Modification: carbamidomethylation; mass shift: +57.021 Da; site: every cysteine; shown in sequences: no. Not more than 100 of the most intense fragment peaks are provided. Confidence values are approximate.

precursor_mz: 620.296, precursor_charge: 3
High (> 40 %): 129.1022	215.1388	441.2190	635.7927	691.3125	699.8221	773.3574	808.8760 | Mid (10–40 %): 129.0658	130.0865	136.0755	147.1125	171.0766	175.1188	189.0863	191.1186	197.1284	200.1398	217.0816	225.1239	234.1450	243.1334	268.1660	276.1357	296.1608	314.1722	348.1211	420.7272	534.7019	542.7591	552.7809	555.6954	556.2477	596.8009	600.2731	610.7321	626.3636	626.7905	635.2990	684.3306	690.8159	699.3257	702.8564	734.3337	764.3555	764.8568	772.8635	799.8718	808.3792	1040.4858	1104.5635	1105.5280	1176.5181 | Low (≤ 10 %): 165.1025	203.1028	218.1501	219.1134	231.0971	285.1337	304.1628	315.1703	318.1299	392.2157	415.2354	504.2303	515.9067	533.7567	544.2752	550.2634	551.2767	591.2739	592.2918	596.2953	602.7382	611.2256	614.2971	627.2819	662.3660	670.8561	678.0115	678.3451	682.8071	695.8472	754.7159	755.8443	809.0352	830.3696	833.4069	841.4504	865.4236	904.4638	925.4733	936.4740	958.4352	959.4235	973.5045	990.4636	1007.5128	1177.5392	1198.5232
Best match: ELAFQADEDRKN(+0.98)HER
How sure: firm
Modifications: deamidation on N12
Elemental formula: C77H119N25O29
Explained intensity: 53%
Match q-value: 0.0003
Residues whose order the peaks leave open: E8-D9
Assigned peaks: 175.1188 -> y1 | 191.1186 -> internal AF-28 | 215.1388 -> a2 | 219.1134 -> internal AF | 225.1239 -> b2-18 | 243.1334 -> b2 | 276.1357 -> internal FQ | 296.1608 -> b3-18 | 304.1628 -> y2 | 314.1722 -> b3 | 420.7272 -> y6^2 | 441.2190 -> y3 | 515.9067 -> y12^3 | 533.7567 -> y8-18^2 | 542.7591 -> y8^2 | 556.2477 -> y4 | 591.2739 -> y9-18^2 | 600.2731 -> y9^2 | 614.2971 -> prec-18^3 | 626.7905 -> y10-18^2 | 627.2819 -> y10-17^2 | 635.7927 -> y10^2 | 684.3306 -> y5 | 690.8159 -> y11-18^2 | 691.3125 -> y11-17^2 | 699.8221 -> y11^2 | 764.3555 -> y12-18^2 | 764.8568 -> y12-17^2 | 773.3574 -> y12^2 | 799.8718 -> y13-18^2 | 808.8760 -> y13^2 | 865.4236 -> y14^2

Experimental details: Source species: Nasonia vitripennis. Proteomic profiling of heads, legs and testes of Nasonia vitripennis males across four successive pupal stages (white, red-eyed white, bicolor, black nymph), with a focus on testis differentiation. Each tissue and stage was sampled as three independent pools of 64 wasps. Proteins were proteolysed with trypsin. Instrument: Q Exactive HF.